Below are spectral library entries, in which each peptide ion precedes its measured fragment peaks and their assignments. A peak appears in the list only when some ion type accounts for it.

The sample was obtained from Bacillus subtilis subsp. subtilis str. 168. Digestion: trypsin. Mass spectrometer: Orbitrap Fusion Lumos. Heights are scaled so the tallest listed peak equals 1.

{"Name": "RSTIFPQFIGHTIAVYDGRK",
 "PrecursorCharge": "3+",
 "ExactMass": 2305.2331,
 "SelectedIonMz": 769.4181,
 "Mz": [360.235, 415.729, 605.341, 638.327, 642.846, 665.367, 693.369, 749.912, 763.415, 808.433, 830.451, 834.964, 921.515, 974.012, 977.517, 1022.563, 1090.611, 1147.626, 1216.643, 1217.645],
 "RelativeIntensity": [0.685, 0.229, 0.631, 0.202, 0.555, 0.396, 0.471, 0.301, 1.000, 0.428, 0.455, 0.310, 0.598, 0.512, 0.359, 0.693, 0.267, 0.497, 0.240, 0.265],
 "label": ["y3", "b7(2+)", "b5", "y5", "b11(2+)", "y12(2+)", "b12(2+)", "b13(2+)", "precursor-H2O(3+)", "y7", "b7", "b15(2+)", "y8", "b17(2+)", "b8", "y9", "b9", "b10", "y11", "y11 13C"]}
Est. probability: 99%